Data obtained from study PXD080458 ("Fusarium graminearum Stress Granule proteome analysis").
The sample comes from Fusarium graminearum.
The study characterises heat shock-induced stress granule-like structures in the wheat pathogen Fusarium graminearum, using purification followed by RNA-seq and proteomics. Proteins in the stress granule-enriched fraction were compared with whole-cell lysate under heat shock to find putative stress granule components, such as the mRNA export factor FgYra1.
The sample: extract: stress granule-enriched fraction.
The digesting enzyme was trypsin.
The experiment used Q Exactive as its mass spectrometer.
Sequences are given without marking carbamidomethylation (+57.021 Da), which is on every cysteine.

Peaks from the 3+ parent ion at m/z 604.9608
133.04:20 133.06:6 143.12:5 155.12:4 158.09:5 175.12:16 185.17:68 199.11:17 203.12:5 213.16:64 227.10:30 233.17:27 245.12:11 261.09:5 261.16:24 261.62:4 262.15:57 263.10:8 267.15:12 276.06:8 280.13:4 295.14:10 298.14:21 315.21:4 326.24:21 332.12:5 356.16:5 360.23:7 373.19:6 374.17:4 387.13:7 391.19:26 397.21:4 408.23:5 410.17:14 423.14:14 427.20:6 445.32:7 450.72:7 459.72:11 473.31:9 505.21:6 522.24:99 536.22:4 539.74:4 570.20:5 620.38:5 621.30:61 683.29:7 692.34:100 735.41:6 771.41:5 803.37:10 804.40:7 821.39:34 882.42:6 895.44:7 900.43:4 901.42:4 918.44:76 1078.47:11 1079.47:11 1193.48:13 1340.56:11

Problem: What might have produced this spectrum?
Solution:
1. LVLFFDCPEAVMESR (confidence 99%)

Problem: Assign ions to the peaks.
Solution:
| m/z | ion |
|---|---|
| 175.12 | y1 |
| 262.15 | y2 |
| 391.19 | y3 |
| 522.24 | y4 |
| 261.62 | y4^2+ |
| 621.30 | y5 |
| 692.34 | y6 |
| 821.39 | y7 |
| 918.44 | y8 |
| 459.72 | y8^2+ |
| 1078.47 | y9 |
| 539.74 | y9^2+ |
| 1340.56 | y11 |
| 213.16 | b2 |
| 326.24 | b3 |
| 473.31 | b4 |
| 620.38 | b5 |
| 735.41 | b6 |
| 895.44 | b7 |
| 158.09 | y1-NH3 |
| 245.12 | y2-NH3 |
| 373.19 | y3-H2O |
| 374.17 | y3-NH3 |
| 803.37 | y7-H2O |
| 900.43 | y8-H2O |
| 450.72 | y8-H2O^2+ |
| 185.17 | a2 |
| 445.32 | a4 |
| 199.11 | internal PE-CO |
| 227.10 | internal PE |
| 233.17 | internal LF-CO |
| 261.09 | internal ME |
| 261.16 | internal LF |
| 263.10 | internal FD |
| 267.15 | internal FF-CO |
| 276.06 | internal DC |
| 280.13 | internal PEA-H2O |
| 295.14 | internal FF |
| 298.14 | internal PEA |
| 360.23 | internal VLF |
| 387.13 | internal CPE |
| 397.21 | internal PEAV |
| 408.23 | internal LFF |
| 410.17 | internal FFD |
| 423.14 | internal FDC |
| 570.20 | internal FFDC |
| 133.04 | imm C(cam) |
| 1079.47 | y9 iso1 |

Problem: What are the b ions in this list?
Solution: b2, b3, b4, b5, b6 and b7.

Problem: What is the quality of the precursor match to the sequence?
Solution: The calculated m/z equals 604.9602; accordingly, the error equals +1.1 ppm.

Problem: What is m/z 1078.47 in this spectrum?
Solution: It is y9 at m/z 1078.47: the last 9 residues (CPEAVMESR), charge 1+.

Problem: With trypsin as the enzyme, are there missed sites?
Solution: There are none.